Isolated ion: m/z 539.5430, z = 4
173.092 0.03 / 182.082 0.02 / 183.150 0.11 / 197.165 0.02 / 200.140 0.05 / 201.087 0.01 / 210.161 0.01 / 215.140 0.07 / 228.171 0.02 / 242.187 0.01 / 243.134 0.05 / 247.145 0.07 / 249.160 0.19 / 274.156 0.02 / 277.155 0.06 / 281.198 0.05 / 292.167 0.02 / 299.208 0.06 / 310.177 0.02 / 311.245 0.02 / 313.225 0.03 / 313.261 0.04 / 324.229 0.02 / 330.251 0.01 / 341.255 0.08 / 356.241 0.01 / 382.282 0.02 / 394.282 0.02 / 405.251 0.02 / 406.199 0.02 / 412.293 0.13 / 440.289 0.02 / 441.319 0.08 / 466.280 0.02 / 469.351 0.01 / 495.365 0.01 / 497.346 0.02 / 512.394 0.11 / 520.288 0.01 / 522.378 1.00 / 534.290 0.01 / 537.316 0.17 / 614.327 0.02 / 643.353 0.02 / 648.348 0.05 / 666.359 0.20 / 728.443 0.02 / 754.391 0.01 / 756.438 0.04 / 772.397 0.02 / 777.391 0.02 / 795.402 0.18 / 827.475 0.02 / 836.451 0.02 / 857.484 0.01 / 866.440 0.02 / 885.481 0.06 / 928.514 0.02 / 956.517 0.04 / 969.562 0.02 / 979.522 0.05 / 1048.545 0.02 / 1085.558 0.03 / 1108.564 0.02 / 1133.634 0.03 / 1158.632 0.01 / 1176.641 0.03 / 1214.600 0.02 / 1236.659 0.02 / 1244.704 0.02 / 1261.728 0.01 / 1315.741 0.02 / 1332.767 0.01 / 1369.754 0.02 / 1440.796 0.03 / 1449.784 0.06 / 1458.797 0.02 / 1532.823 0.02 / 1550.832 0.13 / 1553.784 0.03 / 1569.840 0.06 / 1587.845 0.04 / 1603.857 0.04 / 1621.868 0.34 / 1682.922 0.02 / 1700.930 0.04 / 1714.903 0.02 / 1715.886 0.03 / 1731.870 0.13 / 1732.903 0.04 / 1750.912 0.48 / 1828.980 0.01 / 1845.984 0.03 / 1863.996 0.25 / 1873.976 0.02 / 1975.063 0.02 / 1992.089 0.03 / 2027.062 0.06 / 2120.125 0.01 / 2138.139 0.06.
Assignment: KYLEATGRKEIAEEARKY
ID confidence: 0.99
PTMs: none
Chemical formula: C95H155N27O30
Calculated mass: 2154.1433 Da
Precursor mass error: -0.2 ppm
Share of listed intensity explained: 48%
Bond coverage: 16 of 17
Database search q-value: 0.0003
From protein: Probable aconitate hydratase, mitochondrial (aco-2, P34455)
Labelled peaks:
mz,ion
173.092,int AT
182.082,y1
201.087,int EA
215.140,int LE-CO
243.134,int LE
249.160,int YL-CO
274.156,b2-H2O
277.155,int YL
292.167,b2
310.177,y2
356.241,int ARK
405.251,b3
406.199,int YLE
466.280,y3
520.288,y4-NH3
534.290,b4
537.316,y4
648.348,y5-H2O
666.359,y5
777.391,y6-H2O
795.402,y6
866.440,y7
979.522,y8
1108.564,y9
1158.632,b10-H2O
1176.641,b10
1236.659,y10
1449.784,y12
1532.823,y13-H2O
1550.832,y13
1603.857,y14-H2O
1621.868,y14
1732.903,y15-H2O
1750.912,y15
1845.984,b16
1863.996,y16
2027.062,y17

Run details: The sample originates from Caenorhabditis elegans. enzyme=chymotrypsin.